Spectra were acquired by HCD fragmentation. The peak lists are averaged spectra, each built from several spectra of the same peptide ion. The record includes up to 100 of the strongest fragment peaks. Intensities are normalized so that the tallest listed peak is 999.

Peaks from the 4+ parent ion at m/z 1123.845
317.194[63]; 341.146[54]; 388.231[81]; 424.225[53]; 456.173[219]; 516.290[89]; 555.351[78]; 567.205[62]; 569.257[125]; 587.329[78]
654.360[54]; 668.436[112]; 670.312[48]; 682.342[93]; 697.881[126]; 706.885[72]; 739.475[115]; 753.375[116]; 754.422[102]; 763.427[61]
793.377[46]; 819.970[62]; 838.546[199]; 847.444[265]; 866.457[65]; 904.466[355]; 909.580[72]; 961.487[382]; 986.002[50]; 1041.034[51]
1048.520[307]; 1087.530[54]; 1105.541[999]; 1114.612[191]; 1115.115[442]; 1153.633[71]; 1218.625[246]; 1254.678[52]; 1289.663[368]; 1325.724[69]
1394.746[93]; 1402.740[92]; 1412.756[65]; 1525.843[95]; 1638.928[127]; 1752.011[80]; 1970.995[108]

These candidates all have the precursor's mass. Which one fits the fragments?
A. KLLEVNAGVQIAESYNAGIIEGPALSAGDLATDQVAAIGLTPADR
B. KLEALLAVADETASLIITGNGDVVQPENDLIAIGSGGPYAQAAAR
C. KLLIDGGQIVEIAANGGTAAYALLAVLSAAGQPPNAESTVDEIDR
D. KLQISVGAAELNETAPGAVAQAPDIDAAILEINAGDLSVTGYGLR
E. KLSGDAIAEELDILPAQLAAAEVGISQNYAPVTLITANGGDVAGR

KLEALLAVADETASLIITGNGDVVQPENDLIAIGSGGPYAQAAAR, option B.

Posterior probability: 99%
Matched peaks:
ion	m/z
y3	317.194
int PEN	341.146
y4	388.231
y8++	424.225
int PEND	456.173
y5	516.290
b5	555.351
int PENDL	569.257
y6	587.329
b13-H2O++	654.360
b6	668.436
int PENDLI	682.342
b14-H2O++	697.881
b14++	706.885
b7	739.475
b15-H2O++	754.422
b15++	763.427
b16++	819.970
b8	838.546
y8	847.444
y9	904.466
b9	909.580
y10	961.487
y20++	986.002
y21-H2O++	1041.034
y11	1048.520
y12-H2O	1087.530
y12	1105.541
y13	1218.625
y14	1289.663
b13	1325.724
b14-H2O	1394.746
y15	1402.740
b14	1412.756
b15	1525.843
b16	1638.928
b17	1752.011
y20	1970.995